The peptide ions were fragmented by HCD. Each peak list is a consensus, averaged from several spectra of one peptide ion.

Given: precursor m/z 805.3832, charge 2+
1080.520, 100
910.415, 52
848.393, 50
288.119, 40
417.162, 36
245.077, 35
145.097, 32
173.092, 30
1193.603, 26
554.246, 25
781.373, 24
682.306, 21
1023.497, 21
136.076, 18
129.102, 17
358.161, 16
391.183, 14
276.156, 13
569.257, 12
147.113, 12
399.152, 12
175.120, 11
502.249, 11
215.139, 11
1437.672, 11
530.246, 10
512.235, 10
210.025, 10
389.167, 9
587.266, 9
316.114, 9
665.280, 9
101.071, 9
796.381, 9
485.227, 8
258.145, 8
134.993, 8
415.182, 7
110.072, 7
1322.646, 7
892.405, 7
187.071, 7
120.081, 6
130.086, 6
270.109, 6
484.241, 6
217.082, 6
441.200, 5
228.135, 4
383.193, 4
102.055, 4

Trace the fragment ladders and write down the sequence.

The neutral mass calculated from the precursor m/z 805.3832 and charge 2+ is 1608.752 Da.

y ions in order from the C-terminus, measured from water plus a proton (19.018):
y1 147.113: +128.095 = K
y2 276.156: +129.043 = E
y3 391.183: +115.027 = D
y4 554.246: +163.063 = Y
y5 682.306: +128.060 = Q
y6 781.373: +99.067 = V
y7 910.415: +129.042 = E
y8 1023.497: +113.082 = L/I
y9 1080.520: +57.023 = G
y10 1193.603: +113.083 = L/I
y11 1322.646: +129.043 = E
y12 1437.672: +115.026 = D
Mass difference, last y ion to MH+: 172.09 = tentatively A + T, order unknown

From a start of one proton (1.007), the b ions read from the N-terminal end:
b2 173.092: +172.085 = tentatively A + T, order unknown
b3 288.119: +115.027 = D
b4 417.162: +129.043 = E
b5 530.246: +113.084 = L/I
b6 587.266: +57.020 = G

Reading, N- to C-terminus: [gap 172.085]DELGLEVQYDEK (unresolved stretches are given as masses). Any L could be I.

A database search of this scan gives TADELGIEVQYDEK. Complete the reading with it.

TA weighs 172.085, for the gap of 172.085.
The whole peptide comes to 1608.752 Da, against 1608.752 measured.

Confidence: 99%
Fragment ions:
y(1) +K: 147.113
y(2) +E: 276.156
y(3) +D: 391.183
y(4) +Y: 554.246
y(5) +Q: 682.306
y(6) +V: 781.373
y(7) +E: 910.415
y(8) +I: 1023.497
y(9) +G: 1080.520
y(10) +L: 1193.603
y(11) +E: 1322.646
y(12) +D: 1437.672
b(2) +TA: 173.092
b(3) +D: 288.119
b(4) +E: 417.162
b(5) +L: 530.246
b(6) +G: 587.266
y(1)-H2O: 129.102
y(1)-NH3: 130.086
y(2)-H2O: 258.145
y(5)-NH3: 665.280
y(7)-H2O: 892.405
b(3)-H2O: 270.109
b(4)-H2O: 399.152
b(6)-H2O: 569.257
a(2): 145.097
a(4): 389.167
a(5): 502.249
precursor-H2O²⁺: 796.381
int. AD: 187.071
int. DE-CO: 217.082
int. VQ: 228.135
int. DE: 245.077
int. ADE: 316.114
int. DEL: 358.161
int. DELG: 415.182
immonium Q: 101.071
immonium E: 102.055
immonium Y: 136.076